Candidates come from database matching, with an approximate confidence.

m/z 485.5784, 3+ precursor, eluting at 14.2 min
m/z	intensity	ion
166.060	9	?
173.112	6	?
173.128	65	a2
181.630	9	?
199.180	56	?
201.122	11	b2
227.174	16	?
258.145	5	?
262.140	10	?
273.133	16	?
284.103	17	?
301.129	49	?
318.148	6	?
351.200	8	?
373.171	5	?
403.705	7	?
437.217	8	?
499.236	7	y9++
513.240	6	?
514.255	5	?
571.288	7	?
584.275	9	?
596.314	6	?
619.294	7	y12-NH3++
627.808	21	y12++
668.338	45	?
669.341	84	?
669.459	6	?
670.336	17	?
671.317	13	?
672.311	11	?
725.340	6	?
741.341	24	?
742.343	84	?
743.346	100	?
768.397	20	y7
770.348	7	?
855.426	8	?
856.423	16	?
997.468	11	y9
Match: SLSGIDNPTHATNK (possible)

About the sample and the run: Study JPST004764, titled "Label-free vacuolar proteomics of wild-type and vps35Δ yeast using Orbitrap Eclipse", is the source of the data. Organism of origin: Saccharomyces cerevisiae. Sample details: strain: BY4741; material: isolated vacuoles; genotype: vps35 deletion; time: stationary phase. Protease used: trypsin. Recorded with HCD fragmentation (instrument: Orbitrap Eclipse).